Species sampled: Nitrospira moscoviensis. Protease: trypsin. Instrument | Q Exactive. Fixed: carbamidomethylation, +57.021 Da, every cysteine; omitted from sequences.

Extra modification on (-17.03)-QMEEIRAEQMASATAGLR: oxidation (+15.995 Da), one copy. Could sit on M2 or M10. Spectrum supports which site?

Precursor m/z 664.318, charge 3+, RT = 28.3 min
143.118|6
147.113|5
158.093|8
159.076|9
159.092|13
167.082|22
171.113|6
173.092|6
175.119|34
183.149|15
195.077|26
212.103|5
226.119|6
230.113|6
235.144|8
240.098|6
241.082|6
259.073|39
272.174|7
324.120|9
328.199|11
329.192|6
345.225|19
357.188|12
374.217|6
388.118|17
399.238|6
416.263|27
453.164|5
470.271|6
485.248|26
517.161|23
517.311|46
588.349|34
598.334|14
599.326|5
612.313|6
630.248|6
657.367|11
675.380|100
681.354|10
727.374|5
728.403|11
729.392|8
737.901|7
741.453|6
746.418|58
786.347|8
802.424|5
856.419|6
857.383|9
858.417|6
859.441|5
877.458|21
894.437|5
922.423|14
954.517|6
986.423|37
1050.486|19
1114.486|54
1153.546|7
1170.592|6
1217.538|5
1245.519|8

The position is M2, as in (-17.03)-QM(+15.99)EEIRAEQMASATAGLR. On the basis of b2 at 259.073, b8 at 986.423 and b9 at 1114.486, the site that fits is M2, not M10.

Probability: 99%
Ion assignments:
ion	m/z
y7	675.380
y8	746.418
b9	1114.486
y5	517.311
b2	259.073
b8	986.423
y1	175.119
y6	588.349
y4	416.263
b2-CH4SO	195.077
internal-RAEQ	485.248
b4	517.161
y9	877.458
b9-CH4SO	1050.486
y3	345.225
b3	388.118
b8-CH4SO	922.423
internal-RAE	357.188
y8-H2O	728.403
y7-H2O	657.367
y3-NH3	328.199
y13++	681.354
b3-CH4SO	324.120
b7	857.383
internal-AS	159.076
b10	1245.519
b6	786.347
y8-NH3	729.392
y1-NH3	158.093
y14++	737.901
y7-H2O++	329.192
y16-NH3++	858.417
internal-GL	171.113
internal-AT	173.092
y4-NH3	399.238
internal-GL-CO	143.118
internal-ASA	230.113
internal-EIRA	470.271
b5	630.248
b4-CH4SO	453.164
internal-ASA-H2O	212.103
a10	1217.538
y9-H2O	859.441
y15++	802.424